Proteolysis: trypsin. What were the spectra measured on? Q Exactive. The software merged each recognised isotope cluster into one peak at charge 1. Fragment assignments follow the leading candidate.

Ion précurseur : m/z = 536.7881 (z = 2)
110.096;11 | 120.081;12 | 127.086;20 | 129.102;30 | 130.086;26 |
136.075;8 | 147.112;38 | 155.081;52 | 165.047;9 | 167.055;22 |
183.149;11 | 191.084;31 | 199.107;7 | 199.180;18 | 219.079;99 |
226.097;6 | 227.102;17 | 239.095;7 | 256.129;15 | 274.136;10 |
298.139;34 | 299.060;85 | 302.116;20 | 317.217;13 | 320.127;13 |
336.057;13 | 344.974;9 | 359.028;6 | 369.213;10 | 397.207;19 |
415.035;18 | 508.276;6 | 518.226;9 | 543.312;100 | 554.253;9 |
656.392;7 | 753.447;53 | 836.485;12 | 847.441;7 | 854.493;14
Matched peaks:
y1 +K	147.112
y3 +AV	317.217
y5 +PE	543.312
y6 +I	656.392
y7 +P	753.447
y8 +T	854.493
b2 +M[Oxidation]A	219.079
b3 +T	320.127
y1-18	129.102
y1-17	130.086
y8-18	836.485
b2-64	155.081
b3-64	256.129
b3-18	302.116
a2	191.084
internal TP	199.107
internal PE	227.102
internal PEA	298.139
internal PEAV	397.207
internal PIPEA	508.276
Putative peptide: M[Oxidation]ATPIPEAVK
Probability: 0.99
PTMs: oxidation on M1
Chemical formula: C47H81N11O15S
Mass error: -1.7 ppm
Intensity explained: 67%
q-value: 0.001
Residues the ladder does not order: M1-A2, P6-E7, A8-V9